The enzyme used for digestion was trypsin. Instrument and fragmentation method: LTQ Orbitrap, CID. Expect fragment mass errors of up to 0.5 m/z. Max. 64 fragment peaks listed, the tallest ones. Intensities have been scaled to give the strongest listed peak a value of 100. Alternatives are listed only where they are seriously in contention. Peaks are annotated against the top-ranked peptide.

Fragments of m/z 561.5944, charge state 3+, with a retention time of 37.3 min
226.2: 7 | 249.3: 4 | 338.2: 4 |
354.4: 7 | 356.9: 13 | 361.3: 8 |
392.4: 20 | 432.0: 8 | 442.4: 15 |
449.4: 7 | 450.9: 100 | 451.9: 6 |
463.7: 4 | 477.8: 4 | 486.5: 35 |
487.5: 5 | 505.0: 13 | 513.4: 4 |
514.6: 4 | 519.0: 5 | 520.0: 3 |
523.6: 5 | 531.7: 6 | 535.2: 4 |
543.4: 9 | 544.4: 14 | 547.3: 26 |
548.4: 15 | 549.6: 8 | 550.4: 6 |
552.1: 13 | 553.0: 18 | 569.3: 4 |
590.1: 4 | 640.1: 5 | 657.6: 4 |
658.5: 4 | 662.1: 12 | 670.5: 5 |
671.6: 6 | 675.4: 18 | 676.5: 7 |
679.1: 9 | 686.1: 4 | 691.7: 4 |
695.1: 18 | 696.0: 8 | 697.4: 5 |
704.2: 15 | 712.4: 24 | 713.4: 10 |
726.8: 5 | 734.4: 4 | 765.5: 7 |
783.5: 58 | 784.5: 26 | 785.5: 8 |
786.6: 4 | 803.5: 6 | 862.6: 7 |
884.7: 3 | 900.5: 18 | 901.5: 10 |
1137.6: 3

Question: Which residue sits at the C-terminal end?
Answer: It is arginine (R).

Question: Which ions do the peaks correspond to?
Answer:
y3	361.3
y4	547.3
y5	675.4
y6	803.5
y7	900.5
y7²⁺	450.9
y8²⁺	486.5
y11²⁺	679.1
b6	712.4
b6²⁺	356.9
b7	783.5
b7²⁺	392.4
b9²⁺	505.0
b11²⁺	662.1
y5 iso1	676.5
b6 iso1	713.4
b7 iso1	784.5
y7 iso1	901.5

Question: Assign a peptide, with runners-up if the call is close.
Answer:
- TPQPC[Carbamidomethyl]QAPQQWEGR: 0.99

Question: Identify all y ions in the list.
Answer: y3, y4, y5, y6, y7, y8 and y11.

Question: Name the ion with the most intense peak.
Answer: At m/z 450.9: y7²⁺, corresponding to the last 7 residues (PQQWEGR), charge 2+.

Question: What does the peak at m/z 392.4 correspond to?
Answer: mz=392.4; ion=b7²⁺; description=the first 7 residues (TPQPCQA), charge 2+

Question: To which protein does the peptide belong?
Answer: Mammalian ependymin-related protein 1 (Epdr1, Q99M71), residues 38 to 51.